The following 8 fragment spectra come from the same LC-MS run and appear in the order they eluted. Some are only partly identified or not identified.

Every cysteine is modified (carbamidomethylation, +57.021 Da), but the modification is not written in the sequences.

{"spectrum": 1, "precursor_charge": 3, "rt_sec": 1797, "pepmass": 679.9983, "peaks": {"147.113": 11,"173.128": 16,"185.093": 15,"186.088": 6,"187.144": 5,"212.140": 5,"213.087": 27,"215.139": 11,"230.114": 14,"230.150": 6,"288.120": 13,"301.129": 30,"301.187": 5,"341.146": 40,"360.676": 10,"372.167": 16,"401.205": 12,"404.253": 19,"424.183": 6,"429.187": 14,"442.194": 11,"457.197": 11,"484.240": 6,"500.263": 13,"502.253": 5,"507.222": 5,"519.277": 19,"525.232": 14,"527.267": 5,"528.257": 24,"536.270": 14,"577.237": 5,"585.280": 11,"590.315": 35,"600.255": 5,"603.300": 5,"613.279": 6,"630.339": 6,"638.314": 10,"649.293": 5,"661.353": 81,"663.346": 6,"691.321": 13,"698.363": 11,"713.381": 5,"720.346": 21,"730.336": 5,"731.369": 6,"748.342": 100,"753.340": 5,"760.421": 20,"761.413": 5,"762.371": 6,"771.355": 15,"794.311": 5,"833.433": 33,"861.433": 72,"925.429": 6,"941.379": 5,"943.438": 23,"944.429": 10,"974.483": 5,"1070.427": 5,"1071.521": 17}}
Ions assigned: no assignments
Proposed peptides: unassigned

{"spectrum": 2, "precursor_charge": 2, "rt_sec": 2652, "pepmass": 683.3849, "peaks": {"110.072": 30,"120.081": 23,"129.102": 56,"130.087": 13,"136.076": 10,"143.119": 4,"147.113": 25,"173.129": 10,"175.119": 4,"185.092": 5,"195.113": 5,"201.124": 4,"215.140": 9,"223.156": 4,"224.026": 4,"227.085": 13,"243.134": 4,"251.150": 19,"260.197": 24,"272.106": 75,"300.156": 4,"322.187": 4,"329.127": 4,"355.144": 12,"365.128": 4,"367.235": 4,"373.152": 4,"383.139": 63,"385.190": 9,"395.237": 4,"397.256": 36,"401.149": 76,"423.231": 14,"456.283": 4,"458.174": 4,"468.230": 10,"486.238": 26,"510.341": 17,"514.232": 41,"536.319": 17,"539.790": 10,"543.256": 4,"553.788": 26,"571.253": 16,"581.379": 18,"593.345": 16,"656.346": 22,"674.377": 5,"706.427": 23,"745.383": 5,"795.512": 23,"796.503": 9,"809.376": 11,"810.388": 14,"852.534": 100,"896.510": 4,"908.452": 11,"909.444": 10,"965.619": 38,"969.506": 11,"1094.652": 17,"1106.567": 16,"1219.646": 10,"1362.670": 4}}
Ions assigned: no assignments
Proposed peptides: no peptide assigned

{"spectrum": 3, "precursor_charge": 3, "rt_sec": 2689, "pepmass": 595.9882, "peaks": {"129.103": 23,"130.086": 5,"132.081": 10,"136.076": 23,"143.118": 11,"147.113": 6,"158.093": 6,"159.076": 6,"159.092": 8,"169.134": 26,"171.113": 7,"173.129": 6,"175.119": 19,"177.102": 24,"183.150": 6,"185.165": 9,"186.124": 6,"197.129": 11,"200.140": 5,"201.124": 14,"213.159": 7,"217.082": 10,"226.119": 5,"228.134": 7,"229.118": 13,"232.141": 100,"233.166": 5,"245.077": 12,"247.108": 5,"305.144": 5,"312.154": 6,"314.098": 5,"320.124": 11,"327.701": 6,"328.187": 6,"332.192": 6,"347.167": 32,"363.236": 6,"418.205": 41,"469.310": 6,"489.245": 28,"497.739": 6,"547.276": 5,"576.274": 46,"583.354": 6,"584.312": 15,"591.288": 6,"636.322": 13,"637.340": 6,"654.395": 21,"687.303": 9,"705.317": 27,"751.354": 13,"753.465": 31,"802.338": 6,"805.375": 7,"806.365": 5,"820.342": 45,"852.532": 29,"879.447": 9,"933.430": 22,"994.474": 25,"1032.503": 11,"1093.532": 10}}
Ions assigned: 994.474 [y7], 175.119 [y1], 751.354 [y5], 636.322 [y4], 1093.532 [y8], 879.447 [y6], 159.092 [imm. W], 497.739 [y7^2], 158.093 [y1-NH3], 547.276 [y8^2]
Proposed peptides:
  [Acetyl]-ARNVIPVDKDWQFR - likely, 80%

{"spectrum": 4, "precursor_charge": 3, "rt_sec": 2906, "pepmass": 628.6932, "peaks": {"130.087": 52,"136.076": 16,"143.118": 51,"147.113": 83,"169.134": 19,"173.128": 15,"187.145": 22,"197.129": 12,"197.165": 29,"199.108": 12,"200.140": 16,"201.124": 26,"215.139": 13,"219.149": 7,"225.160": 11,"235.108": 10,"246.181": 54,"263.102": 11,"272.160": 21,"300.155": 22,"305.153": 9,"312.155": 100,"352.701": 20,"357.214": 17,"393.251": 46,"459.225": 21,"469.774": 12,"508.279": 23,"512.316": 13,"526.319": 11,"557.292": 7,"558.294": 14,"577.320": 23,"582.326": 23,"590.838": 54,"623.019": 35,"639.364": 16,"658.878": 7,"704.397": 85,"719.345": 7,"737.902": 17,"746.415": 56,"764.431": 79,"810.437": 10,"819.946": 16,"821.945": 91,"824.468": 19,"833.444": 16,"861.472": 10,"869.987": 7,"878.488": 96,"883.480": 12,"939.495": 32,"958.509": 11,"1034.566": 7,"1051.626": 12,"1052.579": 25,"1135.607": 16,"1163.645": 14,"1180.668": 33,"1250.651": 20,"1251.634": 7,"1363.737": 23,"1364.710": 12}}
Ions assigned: 312.155 [internal PVD], 878.488 [y16^2], 821.945 [y15^2], 704.397 [y6], 147.113 [y1], 764.431 [y14^2], 746.415 [b14^2], 246.181 [y2], 590.838 [b11^2], 130.087 [y1-NH3], 393.251 [y3], 623.019 [precursor-NH3^3], 1180.668 [b11], 201.124 [internal LS], 508.279 [y4], 582.326 [b11-NH3^2], 300.155 [internal LDA], 459.225 [internal PVDF], 352.701 [y6^2], 737.902 [b14-NH3^2], 357.214 [b3], 639.364 [b12^2], 833.444 [y7], 819.946 [b15^2], 173.128 [internal LS-CO], 558.294 [internal PVDFV], 1163.645 [b11-NH3], 197.129 [y3^2], 1051.626 [b10], 469.774 [b9^2], 263.102 [internal DF], 225.160 [b2-NH3], 526.319 [b10^2], 235.108 [internal DF-CO]
Proposed peptides:
  KLDARPGLSLEPVDFVK - confident, 99%
Mass error: +3.2 ppm

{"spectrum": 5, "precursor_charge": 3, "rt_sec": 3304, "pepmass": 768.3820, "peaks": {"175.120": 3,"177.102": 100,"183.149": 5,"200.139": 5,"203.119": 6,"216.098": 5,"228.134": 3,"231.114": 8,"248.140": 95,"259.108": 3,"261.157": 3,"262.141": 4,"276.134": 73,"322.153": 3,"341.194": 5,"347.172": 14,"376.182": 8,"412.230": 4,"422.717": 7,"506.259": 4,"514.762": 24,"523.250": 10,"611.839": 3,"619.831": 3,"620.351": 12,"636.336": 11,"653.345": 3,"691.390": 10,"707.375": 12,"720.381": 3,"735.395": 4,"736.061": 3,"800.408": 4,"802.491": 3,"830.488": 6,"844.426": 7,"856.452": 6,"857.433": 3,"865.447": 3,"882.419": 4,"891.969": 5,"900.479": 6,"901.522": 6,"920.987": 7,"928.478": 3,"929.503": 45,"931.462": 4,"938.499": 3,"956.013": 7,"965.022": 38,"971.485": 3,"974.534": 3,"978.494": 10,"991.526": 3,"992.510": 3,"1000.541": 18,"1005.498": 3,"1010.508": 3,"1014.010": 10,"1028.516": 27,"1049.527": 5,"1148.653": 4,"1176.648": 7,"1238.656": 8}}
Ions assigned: no assignments
Proposed peptides: unknown

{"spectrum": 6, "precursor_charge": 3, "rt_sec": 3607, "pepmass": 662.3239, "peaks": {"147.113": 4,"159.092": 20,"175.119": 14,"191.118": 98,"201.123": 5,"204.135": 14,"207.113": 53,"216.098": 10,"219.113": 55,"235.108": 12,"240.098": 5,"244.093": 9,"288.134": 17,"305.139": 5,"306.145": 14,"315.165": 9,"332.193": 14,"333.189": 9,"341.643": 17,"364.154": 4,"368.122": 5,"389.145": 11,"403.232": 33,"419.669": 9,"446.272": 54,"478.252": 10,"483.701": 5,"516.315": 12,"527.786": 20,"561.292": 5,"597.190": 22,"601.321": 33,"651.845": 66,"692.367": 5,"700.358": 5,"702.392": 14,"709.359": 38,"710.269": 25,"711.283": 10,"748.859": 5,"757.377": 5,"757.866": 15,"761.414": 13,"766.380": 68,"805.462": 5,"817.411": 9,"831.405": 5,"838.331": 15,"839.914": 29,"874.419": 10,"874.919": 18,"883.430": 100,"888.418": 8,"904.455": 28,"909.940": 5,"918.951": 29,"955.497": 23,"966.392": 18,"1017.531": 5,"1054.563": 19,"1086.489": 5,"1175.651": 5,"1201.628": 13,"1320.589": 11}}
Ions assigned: no assignments
Proposed peptides: unidentified
Seems to contain ions of: NDHDDLQQISDWIAQGK, 3+, precursor 661.65. Ions: 147.113 [y1], 204.135 [y2], 332.193 [y3], 403.232 [y4], 516.315 [y5], 597.190 [b5], 702.392 [y6], 710.269 [b6], 838.331 [b7], 904.455 [y8], 966.392 [b8], 1017.531 [y9]

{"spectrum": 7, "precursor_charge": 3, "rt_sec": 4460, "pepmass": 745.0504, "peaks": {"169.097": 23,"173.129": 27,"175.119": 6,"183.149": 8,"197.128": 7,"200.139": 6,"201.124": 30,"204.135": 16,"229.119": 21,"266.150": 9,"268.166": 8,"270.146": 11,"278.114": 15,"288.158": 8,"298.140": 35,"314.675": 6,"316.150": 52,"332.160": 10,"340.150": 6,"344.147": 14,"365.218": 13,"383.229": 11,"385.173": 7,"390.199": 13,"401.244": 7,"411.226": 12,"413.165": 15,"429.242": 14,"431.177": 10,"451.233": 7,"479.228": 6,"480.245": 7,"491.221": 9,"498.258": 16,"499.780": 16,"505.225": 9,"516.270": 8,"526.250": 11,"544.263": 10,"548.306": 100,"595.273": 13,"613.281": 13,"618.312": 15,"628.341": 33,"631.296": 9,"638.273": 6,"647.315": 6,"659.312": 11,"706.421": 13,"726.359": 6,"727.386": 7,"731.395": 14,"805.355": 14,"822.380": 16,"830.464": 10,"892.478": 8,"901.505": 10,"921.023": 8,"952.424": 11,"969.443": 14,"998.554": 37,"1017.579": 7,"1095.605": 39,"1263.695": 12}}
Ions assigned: no assignments
Proposed peptides: unknown

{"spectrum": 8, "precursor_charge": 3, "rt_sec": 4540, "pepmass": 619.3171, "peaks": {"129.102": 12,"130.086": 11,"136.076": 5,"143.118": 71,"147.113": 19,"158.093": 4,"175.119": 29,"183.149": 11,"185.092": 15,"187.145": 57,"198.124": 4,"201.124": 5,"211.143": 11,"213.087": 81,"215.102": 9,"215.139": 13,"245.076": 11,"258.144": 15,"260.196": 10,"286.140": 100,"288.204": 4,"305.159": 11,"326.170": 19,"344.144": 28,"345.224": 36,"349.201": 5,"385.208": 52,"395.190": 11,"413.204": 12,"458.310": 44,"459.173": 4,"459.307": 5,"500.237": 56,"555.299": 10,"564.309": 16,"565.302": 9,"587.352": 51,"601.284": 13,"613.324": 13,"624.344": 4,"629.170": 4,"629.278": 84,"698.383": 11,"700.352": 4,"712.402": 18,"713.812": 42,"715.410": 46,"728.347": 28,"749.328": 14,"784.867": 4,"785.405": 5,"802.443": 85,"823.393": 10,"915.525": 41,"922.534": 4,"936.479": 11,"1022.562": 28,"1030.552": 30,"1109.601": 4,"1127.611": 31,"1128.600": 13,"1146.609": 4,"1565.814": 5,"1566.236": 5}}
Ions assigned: 385.208 [b4], 587.352 [y5], 458.310 [y4], 175.119 [y1], 613.324 [precursor-H2O^3], 201.124 [b2], 136.076 [imm. Y], 158.093 [y1-NH3], 288.204 [y2]
Proposed peptides:
  TVPSAAIMFGMYEGILR - likely, 70%

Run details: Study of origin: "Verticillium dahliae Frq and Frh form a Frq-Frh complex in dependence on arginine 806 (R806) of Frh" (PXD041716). Biological source: Verticillium dahliae JR2. The sample: strain: JR2; material: mycelium; medium: simulated xylem medium (liquid); time: 2 days. Digestion enzyme: trypsin. Instrument: Q Exactive HF; fragmentation: HCD.